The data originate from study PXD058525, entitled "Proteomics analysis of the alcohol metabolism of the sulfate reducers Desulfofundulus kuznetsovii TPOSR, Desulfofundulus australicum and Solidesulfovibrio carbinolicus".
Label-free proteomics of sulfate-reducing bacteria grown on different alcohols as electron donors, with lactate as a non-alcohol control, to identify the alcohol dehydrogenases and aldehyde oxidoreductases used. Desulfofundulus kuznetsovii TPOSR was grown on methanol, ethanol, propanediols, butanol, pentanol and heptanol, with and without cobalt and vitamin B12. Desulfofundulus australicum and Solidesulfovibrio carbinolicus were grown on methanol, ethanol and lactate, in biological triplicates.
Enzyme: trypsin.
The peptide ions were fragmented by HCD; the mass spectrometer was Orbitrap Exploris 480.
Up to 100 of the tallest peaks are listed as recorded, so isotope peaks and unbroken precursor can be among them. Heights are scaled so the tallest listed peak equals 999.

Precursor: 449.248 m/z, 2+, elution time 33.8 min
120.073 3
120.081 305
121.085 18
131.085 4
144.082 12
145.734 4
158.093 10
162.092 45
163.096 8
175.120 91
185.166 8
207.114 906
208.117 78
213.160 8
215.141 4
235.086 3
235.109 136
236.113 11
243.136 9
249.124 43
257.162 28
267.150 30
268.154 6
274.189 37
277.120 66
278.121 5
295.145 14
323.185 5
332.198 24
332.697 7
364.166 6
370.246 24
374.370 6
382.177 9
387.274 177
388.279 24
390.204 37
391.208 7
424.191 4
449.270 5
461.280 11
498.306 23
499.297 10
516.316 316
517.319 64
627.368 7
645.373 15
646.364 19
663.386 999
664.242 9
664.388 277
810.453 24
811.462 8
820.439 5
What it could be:
* SFFELVR (confidence 99%)
Mods: none | Calculated monoisotopic mass: 896.4756 Da | Matched intensity: 97% | Bonds covered: 6 of 6 | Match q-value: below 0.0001 | From protein: Beta sliding clamp (C3Y92_00010, A0A4P6HEX7) | Location: 73-79 | Measured neutral mass: 896.481 Da | Order not shown by the fragments: none
Peak labels:
120.081	Imm-F
121.085	Imm-F 13C
158.093	y1-NH3
175.120	y1
185.166	internal-LV-CO
207.114	a2
208.117	a2 13C
213.160	internal-LV
215.141	internal-EL-CO
235.109	b2
236.113	b2 13C
243.136	internal-EL
249.124	internal-FE-CO
257.162	y2-NH3
267.150	internal-FF-CO
268.154	internal-FF-CO 13C
274.189	y2
277.120	internal-FE
278.121	internal-FE 13C
295.145	internal-FF
332.198	y5++
332.697	y5++ 13C
364.166	b3-H2O
370.246	y3-NH3
382.177	b3
387.274	y3
388.279	y3 13C
390.204	internal-FEL
391.208	internal-FEL 13C
424.191	internal-FFE
498.306	y4-H2O
516.316	y4
517.319	y4 13C
645.373	y5-H2O
646.364	y5-NH3
663.386	y5
664.388	y5 13C
810.453	y6
811.462	y6 13C